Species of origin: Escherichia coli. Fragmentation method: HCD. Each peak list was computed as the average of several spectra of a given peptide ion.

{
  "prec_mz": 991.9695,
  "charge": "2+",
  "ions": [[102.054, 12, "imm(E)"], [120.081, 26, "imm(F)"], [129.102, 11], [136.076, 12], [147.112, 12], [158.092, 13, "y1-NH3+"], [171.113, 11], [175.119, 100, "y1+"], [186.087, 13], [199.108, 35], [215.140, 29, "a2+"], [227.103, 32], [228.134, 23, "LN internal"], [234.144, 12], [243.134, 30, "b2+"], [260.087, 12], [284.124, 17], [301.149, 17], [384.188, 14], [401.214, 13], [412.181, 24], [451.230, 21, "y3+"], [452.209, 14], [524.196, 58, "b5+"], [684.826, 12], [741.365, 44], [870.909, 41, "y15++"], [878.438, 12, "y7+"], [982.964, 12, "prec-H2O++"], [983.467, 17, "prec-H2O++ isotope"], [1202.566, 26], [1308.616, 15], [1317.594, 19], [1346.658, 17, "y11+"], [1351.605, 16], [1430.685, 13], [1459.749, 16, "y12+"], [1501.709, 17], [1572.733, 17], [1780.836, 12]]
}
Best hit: LESGDLPLEEALNEFER plus a sodium ion in place of a proton (+21.982 Da), site not determined
Certainty: 90%
Source protein: Exodeoxyribonuclease 7 small subunit (xseB, P0A8G9)
Protein positions: 25-41